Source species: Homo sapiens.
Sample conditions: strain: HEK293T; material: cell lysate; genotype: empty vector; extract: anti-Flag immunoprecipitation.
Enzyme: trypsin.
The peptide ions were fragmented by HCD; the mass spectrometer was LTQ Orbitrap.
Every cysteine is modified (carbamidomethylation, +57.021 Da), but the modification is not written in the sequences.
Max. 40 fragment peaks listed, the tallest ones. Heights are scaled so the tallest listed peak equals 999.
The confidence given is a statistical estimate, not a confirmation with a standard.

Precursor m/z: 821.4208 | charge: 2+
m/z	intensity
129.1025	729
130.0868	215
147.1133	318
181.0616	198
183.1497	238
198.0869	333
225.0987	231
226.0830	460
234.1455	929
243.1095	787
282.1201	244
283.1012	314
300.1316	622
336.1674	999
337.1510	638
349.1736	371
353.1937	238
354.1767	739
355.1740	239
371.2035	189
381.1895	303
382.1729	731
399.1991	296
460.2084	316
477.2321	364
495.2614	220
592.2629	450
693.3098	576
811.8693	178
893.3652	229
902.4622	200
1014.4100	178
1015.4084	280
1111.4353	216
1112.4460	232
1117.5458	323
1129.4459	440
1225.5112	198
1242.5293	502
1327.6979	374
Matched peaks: {"147.1133": "y1 +K", "234.1455": "y2 +S", "243.1095": "b3 +GAN", "300.1316": "b4 +G", "399.1991": "b5 +V", "129.1025": "y1-H2O", "130.0868": "y1-NH3", "225.0987": "b3-H2O", "226.0830": "b3-NH3", "282.1201": "b4-H2O", "283.1012": "b4-NH3", "381.1895": "b5-H2O", "382.1729": "b5-NH3", "495.2614": "b6-NH3", "371.2035": "a5"}
Peptide matches:
1. GANGVIIYNYQGTGSK	90%
Theoretical neutral mass: 1640.8158 Da
Precursor error: +6.8 ppm
Backbone bonds with an ion: 5 of 15
From protein: RING finger protein 148 (RNF148, Q8N7C7)
Location: 123-138
Species: Homo sapiens
Neutral mass: 1640.827 Da